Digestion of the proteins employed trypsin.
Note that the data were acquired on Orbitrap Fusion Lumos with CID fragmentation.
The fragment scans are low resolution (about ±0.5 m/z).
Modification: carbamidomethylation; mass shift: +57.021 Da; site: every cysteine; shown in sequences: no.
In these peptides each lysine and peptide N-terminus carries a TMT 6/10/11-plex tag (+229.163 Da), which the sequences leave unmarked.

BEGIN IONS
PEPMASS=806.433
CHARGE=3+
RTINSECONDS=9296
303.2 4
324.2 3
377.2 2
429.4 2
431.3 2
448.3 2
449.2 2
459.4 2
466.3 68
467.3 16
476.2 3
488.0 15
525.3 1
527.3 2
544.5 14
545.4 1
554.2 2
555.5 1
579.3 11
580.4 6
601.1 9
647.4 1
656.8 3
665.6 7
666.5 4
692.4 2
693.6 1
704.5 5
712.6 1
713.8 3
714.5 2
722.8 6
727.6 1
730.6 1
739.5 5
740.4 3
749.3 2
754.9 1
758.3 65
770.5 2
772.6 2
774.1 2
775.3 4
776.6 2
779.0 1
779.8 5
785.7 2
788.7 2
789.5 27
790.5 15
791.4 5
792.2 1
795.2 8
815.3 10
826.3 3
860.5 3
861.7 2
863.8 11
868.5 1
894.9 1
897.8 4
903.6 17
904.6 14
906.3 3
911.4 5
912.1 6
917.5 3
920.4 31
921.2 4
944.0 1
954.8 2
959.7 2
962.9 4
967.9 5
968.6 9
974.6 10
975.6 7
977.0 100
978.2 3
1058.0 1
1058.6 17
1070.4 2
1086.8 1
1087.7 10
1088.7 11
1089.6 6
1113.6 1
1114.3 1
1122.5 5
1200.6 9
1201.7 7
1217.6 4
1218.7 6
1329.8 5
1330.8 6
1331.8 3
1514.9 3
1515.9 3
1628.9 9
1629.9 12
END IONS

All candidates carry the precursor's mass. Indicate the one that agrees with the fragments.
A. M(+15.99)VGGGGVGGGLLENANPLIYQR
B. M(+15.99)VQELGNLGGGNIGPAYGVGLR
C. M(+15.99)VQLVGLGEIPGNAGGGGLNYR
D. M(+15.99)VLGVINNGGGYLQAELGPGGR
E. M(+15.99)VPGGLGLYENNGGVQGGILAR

Choice A (M(+15.99)VGGGGVGGGLLENANPLIYQR). b and y ions matched: 26 for A, 5 for B, 4 for C, 8 for D and 4 for E.

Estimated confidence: 0.99
Assignments:
m/z 303.2: y2 +QR
m/z 466.3: y3 +Y
m/z 579.3: y4 +I
m/z 789.5: y6 +PL
m/z 903.6: y7 +N
m/z 974.6: y8 +A
m/z 1088.7: y9 +N
m/z 1217.6: y10 +E
m/z 1330.8: y11 +L
m/z 779.8: y14(2+) +GGL
m/z 476.2: b2 +M(+15.99)V
m/z 704.5: b6
m/z 860.5: b8 +VG
m/z 917.5: b9 +G
m/z 1087.7: b11 +GL
m/z 544.5: b11(2+)
m/z 601.1: b12(2+) +L
m/z 1329.8: b13 +E
m/z 665.6: b13(2+)
m/z 1514.9: b15 +NA
m/z 758.3: b15(2+)
m/z 1628.9: b16 +N
m/z 815.3: b16(2+)
m/z 863.8: b17(2+) +P
m/z 920.4: b18(2+) +L
m/z 977.0: b19(2+) +I
m/z 488.0: y8(2+) or b10(2+)
m/z 1200.6: y10-NH3 or b12
m/z 467.3: y3+i
m/z 790.5: y6+i
m/z 975.6: y8+i
m/z 1089.6: y9+i
m/z 1331.8: y11+i
m/z 1515.9: b15+i